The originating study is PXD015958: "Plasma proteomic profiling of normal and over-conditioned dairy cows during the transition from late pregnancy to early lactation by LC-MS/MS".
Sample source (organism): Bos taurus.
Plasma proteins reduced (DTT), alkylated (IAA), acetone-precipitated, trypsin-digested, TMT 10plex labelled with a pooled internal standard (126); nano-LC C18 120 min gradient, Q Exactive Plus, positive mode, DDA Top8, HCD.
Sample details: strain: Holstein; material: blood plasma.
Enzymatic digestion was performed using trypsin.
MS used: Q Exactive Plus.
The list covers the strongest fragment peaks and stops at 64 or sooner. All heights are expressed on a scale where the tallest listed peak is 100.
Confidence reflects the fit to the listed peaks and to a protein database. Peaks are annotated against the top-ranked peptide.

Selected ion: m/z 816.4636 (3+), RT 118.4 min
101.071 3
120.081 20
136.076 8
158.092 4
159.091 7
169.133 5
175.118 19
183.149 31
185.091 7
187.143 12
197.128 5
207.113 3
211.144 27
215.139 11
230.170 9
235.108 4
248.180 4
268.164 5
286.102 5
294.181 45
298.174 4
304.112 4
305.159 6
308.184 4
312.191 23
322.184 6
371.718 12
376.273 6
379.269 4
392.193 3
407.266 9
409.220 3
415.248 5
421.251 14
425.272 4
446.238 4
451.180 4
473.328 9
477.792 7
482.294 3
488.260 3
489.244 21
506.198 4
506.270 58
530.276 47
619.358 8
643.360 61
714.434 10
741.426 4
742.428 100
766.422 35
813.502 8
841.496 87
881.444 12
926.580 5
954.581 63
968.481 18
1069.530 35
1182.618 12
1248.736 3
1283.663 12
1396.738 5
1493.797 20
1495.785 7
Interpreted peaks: Imm-Q (101.07) | Imm-F (120.08) | y1-NH3 (158.09) | y1 (175.12) | LP-CO internal (183.15) | PS internal (185.09) | LT-CO internal (187.14) | LT-H2O internal (197.13) | SF-CO internal (207.11) | LP internal (211.14) | LT internal (215.14) | cleaved tag (230.17) | SF internal (235.11) | TSD-H2O internal (286.10) | PLT-H2O internal (294.18) | IPS internal (298.17) | TSD internal (304.11) | y2-NH3 (305.16) | PLT internal (312.19) | y2 (322.18) | y3-NH3 (392.19) | y3 (409.22) | b2 (415.25) | LPLT internal (425.27) | TSDF internal (451.18) | y4-H2O (488.26) | y4-NH3 (489.24) | y4 (506.27) | b3 (530.28) | y5 (619.36) | b4 (643.36) | a5 (714.43) | b5 (742.43) | y6 (766.42) | a6 (813.50) | b6 (841.50) | y7 (881.44) | a7 (926.58) | b7 (954.58) | y8 (968.48) | y9 (1069.53) | y10 (1182.62) | b10-NH3 (1248.74) | y11 (1283.66) | y12 (1396.74) | y13 (1493.80)
Peptide: [+229.1629]-GQDLVVLPLTITSDFIPSFR (very high)
Modifications: a TMT 6/10/11-plex tag on the N-terminus; Calculated mass: 2446.3675 Da; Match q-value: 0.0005; Protein: Complement C3 (C3, Q2UVX4); Residues: 509-528; Taxon: Bos taurus; Peptide ends: one end was not made by the enzyme; Residues the ladder does not order: G1-Q2